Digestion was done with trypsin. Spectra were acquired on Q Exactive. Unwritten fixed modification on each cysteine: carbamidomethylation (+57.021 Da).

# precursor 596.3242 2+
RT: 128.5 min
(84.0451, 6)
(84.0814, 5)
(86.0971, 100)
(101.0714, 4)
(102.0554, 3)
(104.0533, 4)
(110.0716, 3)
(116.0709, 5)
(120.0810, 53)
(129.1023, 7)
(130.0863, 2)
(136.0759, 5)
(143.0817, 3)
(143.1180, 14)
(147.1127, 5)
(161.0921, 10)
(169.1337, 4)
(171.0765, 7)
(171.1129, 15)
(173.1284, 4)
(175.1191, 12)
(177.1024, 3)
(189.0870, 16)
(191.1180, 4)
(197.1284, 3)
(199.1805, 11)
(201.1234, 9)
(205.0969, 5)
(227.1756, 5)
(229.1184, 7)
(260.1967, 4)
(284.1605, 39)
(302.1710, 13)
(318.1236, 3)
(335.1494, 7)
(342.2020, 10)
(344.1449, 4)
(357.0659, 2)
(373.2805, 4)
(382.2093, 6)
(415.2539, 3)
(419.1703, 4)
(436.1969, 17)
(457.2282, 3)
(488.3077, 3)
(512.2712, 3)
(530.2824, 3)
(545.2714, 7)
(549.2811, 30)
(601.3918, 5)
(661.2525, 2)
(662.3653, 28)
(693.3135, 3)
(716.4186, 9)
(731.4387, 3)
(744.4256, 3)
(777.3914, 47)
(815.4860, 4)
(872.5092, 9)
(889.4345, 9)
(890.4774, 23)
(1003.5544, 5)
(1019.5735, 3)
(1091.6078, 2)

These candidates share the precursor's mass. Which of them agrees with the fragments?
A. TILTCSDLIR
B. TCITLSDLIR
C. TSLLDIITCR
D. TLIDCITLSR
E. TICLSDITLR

Result: C, TSLLDIITCR.

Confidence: high, 99%
Marked peaks: imm L/I 86.0971 | a2+ 161.0921 | b2-H2O+ 171.0765 | int SL-CO 173.1284 | y1+ 175.1191 | b2+ 189.0870 | int LL-CO 199.1805 | int SL 201.1234 | int LL 227.1756 | int LD 229.1184 | b3-H2O+ 284.1605 | b3+ 302.1710 | y2-NH3+ 318.1236 | y2+ 335.1494 | int LLD 342.2020 | b4+ 415.2539 | y3-NH3+ 419.1703 | y3+ 436.1969 | b5-H2O+ 512.2712 | b5+ 530.2824 | y4+ 549.2811 | y5+ 662.3653 | y6+ 777.3914 | y7+ 890.4774 | y8+ 1003.5544